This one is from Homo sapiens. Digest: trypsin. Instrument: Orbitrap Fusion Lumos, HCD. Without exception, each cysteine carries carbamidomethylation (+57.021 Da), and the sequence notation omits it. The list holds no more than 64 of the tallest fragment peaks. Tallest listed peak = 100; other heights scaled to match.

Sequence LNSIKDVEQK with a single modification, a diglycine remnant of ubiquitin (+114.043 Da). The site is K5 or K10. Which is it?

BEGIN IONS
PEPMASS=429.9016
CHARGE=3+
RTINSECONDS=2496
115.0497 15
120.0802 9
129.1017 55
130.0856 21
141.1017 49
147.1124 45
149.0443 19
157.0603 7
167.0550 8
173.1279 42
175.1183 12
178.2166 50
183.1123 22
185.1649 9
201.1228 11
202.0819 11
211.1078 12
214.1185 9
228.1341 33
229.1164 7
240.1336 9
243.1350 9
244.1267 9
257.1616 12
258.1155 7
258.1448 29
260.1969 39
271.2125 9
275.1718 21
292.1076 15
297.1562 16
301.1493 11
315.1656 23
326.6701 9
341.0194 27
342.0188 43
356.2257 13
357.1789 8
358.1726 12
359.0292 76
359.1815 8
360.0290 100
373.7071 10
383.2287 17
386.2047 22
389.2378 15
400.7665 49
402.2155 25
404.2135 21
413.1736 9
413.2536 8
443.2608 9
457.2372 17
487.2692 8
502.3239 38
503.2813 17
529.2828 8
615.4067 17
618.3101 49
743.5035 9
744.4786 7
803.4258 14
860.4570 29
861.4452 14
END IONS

The residue carrying it is K5: LNSIK[GG]DVEQK. When tested against y1 at 147.1124, y3 at 404.2135 and y5 at 618.3101, the placement at K5 holds and the placement at K10 does not.

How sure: very strong, 99%
What each peak is: 129.1017: y1-H2O | 618.3101: y5 | 147.1124: y1 | 228.1341: b2 | 258.1448: y2-NH3 | 315.1656: b3 | 386.2047: y3-H2O | 404.2135: y3 | 275.1718: y2 | 130.0856: y1-NH3 | 503.2813: y4 | 457.2372: int(K[GG]DV) | 297.1562: b3-H2O | 257.1616: y2-H2O | 211.1078: b2-NH3 | 443.2608: int(SIK[GG]) | 487.2692: y7++ | 357.1789: int(VEQ)